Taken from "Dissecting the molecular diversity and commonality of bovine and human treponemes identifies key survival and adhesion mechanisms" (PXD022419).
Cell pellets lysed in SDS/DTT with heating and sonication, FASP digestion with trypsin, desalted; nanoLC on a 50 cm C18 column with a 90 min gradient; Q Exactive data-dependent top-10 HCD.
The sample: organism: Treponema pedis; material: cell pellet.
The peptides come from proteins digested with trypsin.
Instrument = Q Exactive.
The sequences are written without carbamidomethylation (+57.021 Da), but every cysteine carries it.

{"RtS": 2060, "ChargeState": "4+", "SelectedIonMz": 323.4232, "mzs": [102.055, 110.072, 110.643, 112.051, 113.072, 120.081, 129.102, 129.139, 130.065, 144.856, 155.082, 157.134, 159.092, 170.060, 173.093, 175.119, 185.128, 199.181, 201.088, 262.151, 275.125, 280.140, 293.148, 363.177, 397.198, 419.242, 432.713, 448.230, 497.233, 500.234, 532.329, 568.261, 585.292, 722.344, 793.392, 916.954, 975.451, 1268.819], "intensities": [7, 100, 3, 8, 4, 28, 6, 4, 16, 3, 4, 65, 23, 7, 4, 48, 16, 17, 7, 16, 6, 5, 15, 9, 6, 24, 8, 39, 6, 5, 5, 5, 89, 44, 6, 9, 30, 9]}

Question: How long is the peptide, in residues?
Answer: The peptide has 11 residues.

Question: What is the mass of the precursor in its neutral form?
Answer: Evaluating 4 × (m/z − 1.00728) gives 1289.664 Da.

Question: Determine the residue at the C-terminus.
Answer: R, arginine.

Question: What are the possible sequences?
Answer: IALEAAHHWSR
Confidence: high, 99%
Competing matches: none in contention

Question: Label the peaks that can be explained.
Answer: {"102.055": "immonium E", "110.072": "immonium H", "157.134": "a2", "159.092": "immonium W", "173.093": "internal-EA-CO", "175.119": "y1", "185.128": "b2", "201.088": "internal-EA", "262.151": "y2", "275.125": "internal-HH", "280.140": "internal-AAH", "293.148": "y4(2+)", "397.198": "y6(2+)", "432.713": "y7(2+)", "448.230": "y3", "497.233": "y8(2+)", "568.261": "y4-NH3", "585.292": "y4", "722.344": "y5", "793.392": "y6", "975.451": "y8-H2O"}

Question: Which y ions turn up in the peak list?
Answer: y1, y2, y3, y4, y5, y6, y7 and y8.